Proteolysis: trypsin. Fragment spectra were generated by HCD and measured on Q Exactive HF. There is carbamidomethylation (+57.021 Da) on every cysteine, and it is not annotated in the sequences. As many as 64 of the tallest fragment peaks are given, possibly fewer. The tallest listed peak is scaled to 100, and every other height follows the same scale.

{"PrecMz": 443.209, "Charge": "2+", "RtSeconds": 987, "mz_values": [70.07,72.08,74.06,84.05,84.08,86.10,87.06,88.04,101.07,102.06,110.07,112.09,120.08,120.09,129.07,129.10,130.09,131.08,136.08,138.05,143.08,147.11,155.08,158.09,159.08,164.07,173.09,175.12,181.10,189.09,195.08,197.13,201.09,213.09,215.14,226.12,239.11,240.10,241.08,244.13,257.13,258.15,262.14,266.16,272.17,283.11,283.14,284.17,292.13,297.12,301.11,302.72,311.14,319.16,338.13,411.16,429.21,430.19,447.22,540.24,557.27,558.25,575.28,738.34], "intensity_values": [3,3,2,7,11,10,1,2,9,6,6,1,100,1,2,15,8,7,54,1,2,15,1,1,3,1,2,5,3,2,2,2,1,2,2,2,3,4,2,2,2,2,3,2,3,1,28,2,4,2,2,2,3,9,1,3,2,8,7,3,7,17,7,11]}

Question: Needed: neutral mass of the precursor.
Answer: Result 884.403 Da; calc: (m/z − 1.00728) × 2.

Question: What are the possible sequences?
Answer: FYQQGDK, firm, 99%

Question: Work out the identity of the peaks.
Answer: 120.08: Imm-F | 136.08: Imm-Y | 283.14: a2 | 558.25: y5-17 | 147.11: y1 | 129.10: y1-18 | 738.34: y6 | 84.08: Imm-K-17 | 319.16: y3 | 101.07: Imm-Q | 130.09: y1-17 | 430.19: y4-17 | 557.27: y5-18 | 84.05: Imm-Q-17 | 575.28: y5 | 447.22: y4 | 292.13: int(YQ) | 262.14: y2 | 311.14: b2 | 301.11: int(QGD) | 429.21: y4-18 | 88.04: Imm-D | 244.13: y2-18 | 257.13: int(QQ)

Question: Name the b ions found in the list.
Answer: b2.

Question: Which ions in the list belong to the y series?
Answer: y1, y2, y3, y4, y5 and y6.